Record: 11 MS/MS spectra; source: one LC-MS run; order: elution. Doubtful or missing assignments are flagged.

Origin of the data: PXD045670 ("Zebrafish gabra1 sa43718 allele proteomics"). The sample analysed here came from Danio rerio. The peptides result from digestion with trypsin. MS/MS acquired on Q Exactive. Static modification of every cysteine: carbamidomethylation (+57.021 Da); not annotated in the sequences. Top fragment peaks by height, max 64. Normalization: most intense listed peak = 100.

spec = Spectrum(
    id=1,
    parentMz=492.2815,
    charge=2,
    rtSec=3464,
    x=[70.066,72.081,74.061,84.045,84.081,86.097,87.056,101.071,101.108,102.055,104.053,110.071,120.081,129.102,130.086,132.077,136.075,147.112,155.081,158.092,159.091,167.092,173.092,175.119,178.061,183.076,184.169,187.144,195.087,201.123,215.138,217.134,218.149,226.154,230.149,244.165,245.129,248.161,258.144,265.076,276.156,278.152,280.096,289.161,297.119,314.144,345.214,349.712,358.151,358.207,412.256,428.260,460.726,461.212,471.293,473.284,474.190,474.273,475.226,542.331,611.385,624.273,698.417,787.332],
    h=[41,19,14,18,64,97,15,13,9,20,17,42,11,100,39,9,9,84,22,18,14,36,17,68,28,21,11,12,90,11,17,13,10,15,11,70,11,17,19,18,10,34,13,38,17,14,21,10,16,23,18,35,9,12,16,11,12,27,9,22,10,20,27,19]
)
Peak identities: immonium P (70.07); immonium K-NH3 (84.08); immonium L/I (86.10); immonium K (101.11); y1-H2O (129.10); y1-NH3 (130.09); y1 (147.11); y2-H2O (226.15); y2 (244.17); a3 (258.14); y7 2+ (349.71); y4 (412.26); y6 (611.39); y7 (698.42)
Proposed peptide: DGLSAKPAPK
Probability correct: 99%
Next best: none close
Calculated mass: 982.5447 Da; Intensity explained: 38%; Residues whose order the peaks leave open: D1-L3, A5-K6, P7-A8

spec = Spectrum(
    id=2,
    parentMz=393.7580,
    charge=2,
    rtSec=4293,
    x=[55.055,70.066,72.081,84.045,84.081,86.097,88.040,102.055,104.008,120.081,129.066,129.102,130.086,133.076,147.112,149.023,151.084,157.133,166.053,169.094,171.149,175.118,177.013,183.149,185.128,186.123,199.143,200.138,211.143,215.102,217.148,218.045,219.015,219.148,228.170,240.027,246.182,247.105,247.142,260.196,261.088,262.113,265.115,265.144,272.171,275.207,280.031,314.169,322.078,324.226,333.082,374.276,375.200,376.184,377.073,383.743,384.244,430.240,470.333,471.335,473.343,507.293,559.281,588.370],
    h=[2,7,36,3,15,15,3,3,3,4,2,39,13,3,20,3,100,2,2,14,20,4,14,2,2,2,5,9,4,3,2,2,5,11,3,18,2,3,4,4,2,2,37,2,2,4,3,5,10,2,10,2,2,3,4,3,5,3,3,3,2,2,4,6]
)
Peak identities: immonium V (72.08); immonium K-NH3 (84.08); immonium D (88.04); y1-H2O (129.10); y1-NH3 (130.09); y1 (147.11); a2 (171.15); b2 (199.14); y2 (275.21); b3 (314.17); y3 (374.28); y4 (473.34); y5 (588.37)
Proposed peptide: VVDVVKK
Probability correct: 99%
Next best: none close
Calculated mass: 785.5011 Da; Intensity explained: 32%; Residues whose order the peaks leave open: none

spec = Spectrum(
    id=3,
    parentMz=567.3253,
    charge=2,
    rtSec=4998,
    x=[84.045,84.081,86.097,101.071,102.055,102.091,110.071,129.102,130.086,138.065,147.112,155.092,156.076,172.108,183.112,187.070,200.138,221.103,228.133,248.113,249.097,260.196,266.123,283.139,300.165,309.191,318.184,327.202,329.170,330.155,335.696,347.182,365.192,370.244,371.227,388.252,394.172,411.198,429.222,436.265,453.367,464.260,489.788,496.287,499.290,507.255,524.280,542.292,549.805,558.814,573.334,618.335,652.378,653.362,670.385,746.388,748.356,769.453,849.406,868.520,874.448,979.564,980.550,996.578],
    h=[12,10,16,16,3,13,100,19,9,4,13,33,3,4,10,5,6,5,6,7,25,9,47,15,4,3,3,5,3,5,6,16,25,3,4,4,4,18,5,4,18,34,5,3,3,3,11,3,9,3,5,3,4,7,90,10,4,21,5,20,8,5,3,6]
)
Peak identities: immonium Q-NH3 (84.05); immonium K-NH3 (84.08); immonium L/I (86.10); immonium Q (101.07); immonium H (110.07); y1-H2O (129.10); y1-NH3 (130.09); y1 (147.11); internal QV-CO (200.14); internal QV (228.13); b2-H2O (248.11); b2-NH3 (249.10); y2 (260.20); b2 (266.12); internal PGQ (283.14); internal QVV (327.20); y6 2+ (335.70); b3-H2O (347.18); b3 (365.19); y3-H2O (370.24); y3-NH3 (371.23); y3 (388.25); internal PGQQ (411.20); a4 (436.27); b4 (464.26); y4-NH3 (499.29); internal PGQQL (524.28); prec-NH3 2+ (558.81); y5 (573.33); b6 (618.34); y6-NH3 (653.36); y6 (670.39); b7 (746.39); y7 (769.45); y8 (868.52); b8 (874.45); y9 (996.58)
Proposed peptide: HQVVPGQQLK
Probability correct: 99%
Next best: none close
Calculated mass: 1132.6353 Da; Intensity explained: 78%; Residues whose order the peaks leave open: none

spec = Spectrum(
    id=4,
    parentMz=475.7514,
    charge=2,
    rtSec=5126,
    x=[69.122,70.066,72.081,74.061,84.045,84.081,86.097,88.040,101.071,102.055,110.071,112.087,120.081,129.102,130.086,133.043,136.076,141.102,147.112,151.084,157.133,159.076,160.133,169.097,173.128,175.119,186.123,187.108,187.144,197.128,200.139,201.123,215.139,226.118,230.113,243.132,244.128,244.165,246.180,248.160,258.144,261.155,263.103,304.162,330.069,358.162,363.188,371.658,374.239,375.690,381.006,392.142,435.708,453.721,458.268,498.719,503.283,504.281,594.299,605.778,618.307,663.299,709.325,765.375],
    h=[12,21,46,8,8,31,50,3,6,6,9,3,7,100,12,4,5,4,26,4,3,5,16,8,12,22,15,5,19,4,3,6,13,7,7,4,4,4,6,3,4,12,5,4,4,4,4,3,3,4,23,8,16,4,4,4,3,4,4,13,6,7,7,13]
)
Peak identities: immonium E-H2O (84.05); immonium K-NH3 (84.08); immonium L/I (86.10); immonium D (88.04); immonium E (102.06); immonium F (120.08); y1-H2O (129.10); y1-NH3 (130.09); y1 (147.11); b2-NH3 (169.10); b2 (186.12); y2-NH3 (244.13); y2 (261.16); internal DEL (358.16); y3 (374.24); internal FDE (392.14); y4 (503.28); y5 (618.31); y6 (765.38)
Proposed peptide: GKFDELNK
Probability correct: 99%
Next best: none close
Calculated mass: 949.4869 Da; Intensity explained: 46%; Residues whose order the peaks leave open: G1-K2

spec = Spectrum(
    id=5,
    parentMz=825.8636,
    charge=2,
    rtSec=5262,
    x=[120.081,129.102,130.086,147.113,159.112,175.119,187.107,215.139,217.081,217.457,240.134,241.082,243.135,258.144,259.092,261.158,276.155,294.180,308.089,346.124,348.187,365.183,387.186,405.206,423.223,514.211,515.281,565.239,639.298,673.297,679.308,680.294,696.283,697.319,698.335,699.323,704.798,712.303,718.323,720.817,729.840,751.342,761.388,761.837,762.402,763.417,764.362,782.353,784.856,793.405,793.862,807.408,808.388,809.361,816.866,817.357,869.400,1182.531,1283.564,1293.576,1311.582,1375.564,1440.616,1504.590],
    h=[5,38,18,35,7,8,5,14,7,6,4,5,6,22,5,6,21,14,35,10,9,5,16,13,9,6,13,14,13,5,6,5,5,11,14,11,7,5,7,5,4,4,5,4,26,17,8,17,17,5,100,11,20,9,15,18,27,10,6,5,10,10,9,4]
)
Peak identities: y1-H2O (129.10); y1-NH3 (130.09); y1 (147.11); a2 (215.14); b2 (243.14); y2-H2O (258.14); y2 (276.16); y3-H2O (387.19); y11-NH3 2+ (696.28); y11 2+ (704.80); y6-CH4SO (718.32); prec-CH4SO 2+ (793.86); prec-NH3 2+ (817.36); b7 (869.40); b10-CH4SO (1182.53); b11 (1375.56); b12-CH4SO (1440.62)
Proposed peptide: ELPREEDM[Oxidation]TEEEK
Probability correct: 90%
Next best: none close
Calculated mass: 1649.7090 Da; Intensity explained: 45%; Residues whose order the peaks leave open: E1-L2, P3-D7, M8-E11

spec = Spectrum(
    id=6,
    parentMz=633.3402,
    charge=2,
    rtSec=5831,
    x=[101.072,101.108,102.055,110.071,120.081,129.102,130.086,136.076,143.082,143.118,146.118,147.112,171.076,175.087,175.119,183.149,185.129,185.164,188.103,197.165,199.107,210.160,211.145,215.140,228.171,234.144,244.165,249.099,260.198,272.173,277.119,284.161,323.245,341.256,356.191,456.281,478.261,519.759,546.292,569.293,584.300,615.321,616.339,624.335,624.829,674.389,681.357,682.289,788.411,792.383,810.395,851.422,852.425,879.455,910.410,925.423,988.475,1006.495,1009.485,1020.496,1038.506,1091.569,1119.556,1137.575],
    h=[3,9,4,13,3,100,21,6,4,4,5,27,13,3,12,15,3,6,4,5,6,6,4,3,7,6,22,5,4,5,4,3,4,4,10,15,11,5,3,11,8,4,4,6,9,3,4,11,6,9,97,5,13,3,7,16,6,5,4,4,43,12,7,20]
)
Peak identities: a1 (101.11); y1 (175.12); b2-H2O (210.16); b2-NH3 (211.15); b2 (228.17); b3-H2O (323.25); b3 (341.26); y8 2+ (519.76); b9 2+ (546.29); y9 2+ (569.29); prec-H2O 2+ (624.34); prec-NH3 2+ (624.83); y7 (925.42); y8-H2O (1020.50); y8 (1038.51); b9 (1091.57); y9-H2O (1119.56); y9 (1137.58)
Proposed peptide: KVIKM[Oxidation]SDCIR
Probability correct: 90%
Next best: none close
Calculated mass: 1264.6632 Da; Intensity explained: 26%; Residues whose order the peaks leave open: K4-I9

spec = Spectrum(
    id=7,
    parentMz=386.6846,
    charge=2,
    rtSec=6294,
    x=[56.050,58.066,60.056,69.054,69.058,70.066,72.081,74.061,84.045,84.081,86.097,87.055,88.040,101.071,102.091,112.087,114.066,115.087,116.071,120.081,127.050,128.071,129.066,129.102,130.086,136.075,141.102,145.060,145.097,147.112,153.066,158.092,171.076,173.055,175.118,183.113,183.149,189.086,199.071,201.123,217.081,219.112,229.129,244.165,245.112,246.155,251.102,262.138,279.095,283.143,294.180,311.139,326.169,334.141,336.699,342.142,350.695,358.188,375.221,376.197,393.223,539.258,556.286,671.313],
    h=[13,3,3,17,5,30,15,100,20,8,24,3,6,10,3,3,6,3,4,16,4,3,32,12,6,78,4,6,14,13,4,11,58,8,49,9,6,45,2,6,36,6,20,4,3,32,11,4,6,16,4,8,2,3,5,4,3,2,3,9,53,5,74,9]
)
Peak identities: immonium E-H2O (84.05); immonium K-NH3 (84.08); immonium Q (101.07); y1-H2O (129.10); y1-NH3 (130.09); y1 (147.11); a2 (189.09); b2-H2O (199.07); b2 (217.08); y5-NH3 (539.26); y5 (556.29)
Proposed peptide: SEHSGQK
Probability correct: 55%
Next best: none close

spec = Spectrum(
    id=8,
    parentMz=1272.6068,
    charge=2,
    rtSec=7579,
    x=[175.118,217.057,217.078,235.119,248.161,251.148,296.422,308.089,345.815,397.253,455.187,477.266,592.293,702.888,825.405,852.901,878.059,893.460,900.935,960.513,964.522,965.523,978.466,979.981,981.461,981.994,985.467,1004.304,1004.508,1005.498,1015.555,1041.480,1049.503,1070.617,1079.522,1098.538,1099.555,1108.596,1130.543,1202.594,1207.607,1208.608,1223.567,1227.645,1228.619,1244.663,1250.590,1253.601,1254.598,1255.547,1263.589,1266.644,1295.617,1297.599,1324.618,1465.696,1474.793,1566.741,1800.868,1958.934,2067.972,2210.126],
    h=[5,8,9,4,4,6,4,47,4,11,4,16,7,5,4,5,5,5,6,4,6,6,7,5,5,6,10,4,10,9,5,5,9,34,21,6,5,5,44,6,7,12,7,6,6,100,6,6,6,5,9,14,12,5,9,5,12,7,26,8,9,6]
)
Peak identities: y2 (248.16); b5-H2O (455.19); y4 (477.27); y5 (592.29); y8 (893.46); y17 2+ (900.94); b10 (978.47); b11 (1049.50); y10 (1079.52); b15 (1465.70); y15 (1566.74); y17 (1800.87); y19 (1958.93)
Proposed peptide: AENGTISAPHATVTDGETSLDTQTK
Probability correct: 90%
Next best: none close
Calculated mass: 2543.1987 Da; Intensity explained: 19%; Residues whose order the peaks leave open: A1-I6, S7-A8, P9-H10, T12-D15, G16-E17, T18-L20, T22-Q23, T24-K25

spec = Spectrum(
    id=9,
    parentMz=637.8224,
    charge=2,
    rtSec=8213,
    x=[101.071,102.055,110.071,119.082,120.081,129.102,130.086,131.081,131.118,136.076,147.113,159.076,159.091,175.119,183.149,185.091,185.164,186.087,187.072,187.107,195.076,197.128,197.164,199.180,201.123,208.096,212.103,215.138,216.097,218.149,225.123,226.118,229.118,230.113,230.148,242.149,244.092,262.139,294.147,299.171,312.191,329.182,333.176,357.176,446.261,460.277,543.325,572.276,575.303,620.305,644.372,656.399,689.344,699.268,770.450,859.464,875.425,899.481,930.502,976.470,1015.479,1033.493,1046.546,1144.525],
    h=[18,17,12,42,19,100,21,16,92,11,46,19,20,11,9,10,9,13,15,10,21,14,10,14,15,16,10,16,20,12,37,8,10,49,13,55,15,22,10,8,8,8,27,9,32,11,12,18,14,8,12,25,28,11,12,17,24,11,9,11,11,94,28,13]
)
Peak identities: immonium Q (101.07); immonium E (102.06); y1-H2O (129.10); y1-NH3 (130.09); y1 (147.11); immonium W (159.09); b2-NH3 (225.12); b2 (242.15); y2 (262.14); b3 (299.17); y3 (333.18); internal NEL (357.18); y4 (446.26); y10-H2O 2+ (572.28); y5 (575.30); y6 (689.34); y7 (875.43); y8 (976.47); y9-H2O (1015.48); y9 (1033.49); y10-NH3 (1144.53)
Proposed peptide: LQGTWNELADK
Probability correct: 99%
Next best: none close
Calculated mass: 1273.6303 Da; Intensity explained: 47%; Residues whose order the peaks leave open: L1-Q2
Apparently also in the isolation window: TQFENPVLEAK (2+), giving y2 (218.15); b2 (230.11); y4 (460.28); y6 (656.40); y8 (899.48); y9 (1046.55)

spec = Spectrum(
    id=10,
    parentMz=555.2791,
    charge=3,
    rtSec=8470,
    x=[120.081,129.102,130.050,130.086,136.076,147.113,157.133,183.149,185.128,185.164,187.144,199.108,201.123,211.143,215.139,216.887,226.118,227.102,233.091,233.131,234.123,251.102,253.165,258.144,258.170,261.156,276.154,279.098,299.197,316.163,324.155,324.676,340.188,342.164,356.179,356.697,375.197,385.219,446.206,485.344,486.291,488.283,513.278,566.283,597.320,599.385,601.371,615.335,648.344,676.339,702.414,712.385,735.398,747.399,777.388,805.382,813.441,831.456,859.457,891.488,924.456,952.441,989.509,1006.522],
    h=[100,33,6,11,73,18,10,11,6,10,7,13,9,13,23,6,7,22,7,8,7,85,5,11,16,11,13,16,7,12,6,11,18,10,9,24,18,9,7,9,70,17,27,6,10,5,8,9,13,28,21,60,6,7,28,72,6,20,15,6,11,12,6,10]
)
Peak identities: immonium F (120.08); y1-H2O (129.10); y1-NH3 (130.09); immonium Y (136.08); y1 (147.11); internal PI-CO (183.15); internal PE-CO (199.11); internal PI (211.14); internal PE (227.10); b2-NH3 (253.17); y2-H2O (258.14); y2 (276.15); internal PEP (324.16); internal EPI (340.19); y6 2+ (356.70); b3 (385.22); y4 (486.29); b4 (513.28); internal PEPIE (566.28); y5-H2O (597.32); y5 (615.34); a5 (648.34); b5 (676.34); y6 (712.39); a6 (777.39); b6 (805.38); y7 (859.46)
Proposed peptide: LRDQYEFPEPIEK
Probability correct: 90%
Next best: none close
Calculated mass: 1662.8253 Da; Intensity explained: 61%; Residues whose order the peaks leave open: L1-D3, P10-I11
Apparently also in the isolation window: DYETLLNNK (2+), giving y2 (261.16); b2 (279.10); y3 (375.20); y4 (488.28); y6 (702.41); y7 (831.46)

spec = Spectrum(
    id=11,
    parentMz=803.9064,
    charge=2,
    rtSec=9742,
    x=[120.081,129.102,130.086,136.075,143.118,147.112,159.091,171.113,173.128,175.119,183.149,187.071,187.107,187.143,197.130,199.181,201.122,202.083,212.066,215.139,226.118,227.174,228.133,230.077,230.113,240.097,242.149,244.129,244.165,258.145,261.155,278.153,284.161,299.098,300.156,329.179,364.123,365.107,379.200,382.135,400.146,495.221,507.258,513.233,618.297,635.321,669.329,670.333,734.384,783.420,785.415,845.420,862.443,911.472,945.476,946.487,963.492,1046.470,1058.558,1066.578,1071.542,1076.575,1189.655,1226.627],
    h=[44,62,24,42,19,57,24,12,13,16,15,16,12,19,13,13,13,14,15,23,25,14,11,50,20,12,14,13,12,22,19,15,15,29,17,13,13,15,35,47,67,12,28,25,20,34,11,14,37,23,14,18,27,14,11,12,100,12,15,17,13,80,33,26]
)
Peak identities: y1-H2O (129.10); y1-NH3 (130.09); y1 (147.11); internal TL-CO (187.14); internal TL-H2O (197.13); internal LL-CO (199.18); a2 (202.08); b2-H2O (212.07); internal TL (215.14); internal LL (227.17); internal QV (228.13); b2 (230.08); internal TQ (230.11); y2 (278.15); b3-H2O (299.10); internal TQV (329.18); y3 (379.20); b4-H2O (400.15); y4 (507.26); b5-H2O (513.23); y5 (635.32); y6 (734.38); y7-NH3 (845.42); y7 (862.44); y8-H2O (945.48); y8-H2O isotope (946.49); y8 (963.49); y9-H2O (1058.56); y9 (1076.58); y10 (1189.66)
Proposed peptide: DNSTLLTQVQQTMK
Probability correct: 99%
Next best: none close
Calculated mass: 1605.8032 Da; Intensity explained: 59%; Residues whose order the peaks leave open: D1-N2, S3-T4